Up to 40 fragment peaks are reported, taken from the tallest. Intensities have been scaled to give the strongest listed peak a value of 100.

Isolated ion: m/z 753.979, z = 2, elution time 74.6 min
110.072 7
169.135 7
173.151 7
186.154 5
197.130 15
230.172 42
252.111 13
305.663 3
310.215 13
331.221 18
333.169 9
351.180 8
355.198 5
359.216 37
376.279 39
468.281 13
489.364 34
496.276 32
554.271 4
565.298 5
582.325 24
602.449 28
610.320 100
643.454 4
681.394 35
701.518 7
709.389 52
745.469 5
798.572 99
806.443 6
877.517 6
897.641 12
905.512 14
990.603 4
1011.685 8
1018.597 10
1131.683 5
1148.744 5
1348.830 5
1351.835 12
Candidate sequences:
1. [+229.1629]-EHNVPVIIK[+229.1629], probability 99%
Modifications: a TMT 6/10/11-plex tag on the N-terminus and a TMT 6/10/11-plex tag on K9 | Formula: C64[13C]8H121N15[15N]2O17 | Theoretical neutral mass: 1505.9335 Da | Explained intensity: 93% | Backbone bonds with an ion: 8 of 8 | Source protein: CO dehydrogenase/acetyl-CoA synthase delta subunit, TIM barrel (Dhaf_2796, B8FXA1) | Location: 196-204 | Protein's organism: Desulfitobacterium hafniense | Measured neutral mass: 1505.943 Da
Assigned peaks:
mz,ion
110.07,imm. H
169.14,internal-VP-CO
197.13,internal-VP
230.17,intact tag
252.11,internal-HN
310.22,internal-PVI
331.22,a1
351.18,internal-HNV
355.20,b4++
359.22,b1
376.28,y1
468.28,a2
489.36,y2
496.28,b2
582.33,a3
602.45,y3
610.32,b3
681.39,a4
701.52,y4
709.39,b4
745.47,prec-NH3++
798.57,y5
806.44,b5
877.52,a6
897.64,y6
905.51,b6
990.60,a7
1011.69,y7
1018.60,b7
1131.68,b8
1148.74,y8

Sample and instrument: This sample is of Desulfitobacterium hafniense DCB-2 origin. Recorded for this sample: strain: DCB-2; material: cells; extract: OFF-Gel peptide fraction; fraction: 09. Digestion of the proteins employed trypsin. Instrument: Orbitrap Fusion Lumos; fragmentation: HCD.